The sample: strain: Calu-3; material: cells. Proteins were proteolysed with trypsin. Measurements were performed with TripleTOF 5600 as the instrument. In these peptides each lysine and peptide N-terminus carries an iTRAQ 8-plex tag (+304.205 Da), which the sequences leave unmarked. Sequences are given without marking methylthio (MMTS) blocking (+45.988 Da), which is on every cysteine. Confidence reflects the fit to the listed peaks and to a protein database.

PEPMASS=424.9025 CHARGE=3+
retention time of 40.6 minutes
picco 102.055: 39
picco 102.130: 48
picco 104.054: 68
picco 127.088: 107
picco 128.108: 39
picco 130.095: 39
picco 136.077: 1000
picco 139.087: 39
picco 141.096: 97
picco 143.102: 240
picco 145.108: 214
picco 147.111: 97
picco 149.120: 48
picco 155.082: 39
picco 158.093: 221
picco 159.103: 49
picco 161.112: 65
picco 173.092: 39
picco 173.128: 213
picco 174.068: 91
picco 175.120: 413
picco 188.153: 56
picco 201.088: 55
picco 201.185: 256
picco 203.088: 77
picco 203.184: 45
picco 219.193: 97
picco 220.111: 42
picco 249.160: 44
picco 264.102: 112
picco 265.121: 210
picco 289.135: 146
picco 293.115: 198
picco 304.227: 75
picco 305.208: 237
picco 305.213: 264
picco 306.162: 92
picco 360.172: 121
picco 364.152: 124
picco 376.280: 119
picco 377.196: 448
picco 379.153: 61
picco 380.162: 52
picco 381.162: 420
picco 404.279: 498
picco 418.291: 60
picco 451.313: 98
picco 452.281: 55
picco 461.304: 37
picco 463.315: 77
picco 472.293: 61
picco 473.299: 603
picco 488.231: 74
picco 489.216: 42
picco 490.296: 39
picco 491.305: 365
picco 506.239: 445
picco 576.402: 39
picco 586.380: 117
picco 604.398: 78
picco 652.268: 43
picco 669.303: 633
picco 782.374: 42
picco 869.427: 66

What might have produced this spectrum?
VSIYEAMR
Chance of being right: 0.99

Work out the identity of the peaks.
102.055 immonium E, 104.054 immonium M, 136.077 immonium Y, 158.093 y_1-NH3, 173.092 int(EA-CO), 175.120 y_1, 201.088 int(EA), 265.121 int(YE-CO), 289.135 y_2-NH3, 293.115 int(YE), 305.213 whole tag, 306.162 y_2, 360.172 y_3-NH3, 364.152 int(YEA), 376.280 a_1, 377.196 y_3, 404.279 b_1, 463.315 a_2, 473.299 b_2-H2O, 488.231 y_4-H2O, 489.216 y_4-NH3, 491.305 b_2, 506.239 y_4, 576.402 a_3, 586.380 b_3-H2O, 604.398 b_3, 652.268 y_5-NH3, 669.303 y_5, 782.374 y_6, 869.427 y_7

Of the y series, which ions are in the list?
y1, y2, y3, y4, y5, y6 and y7.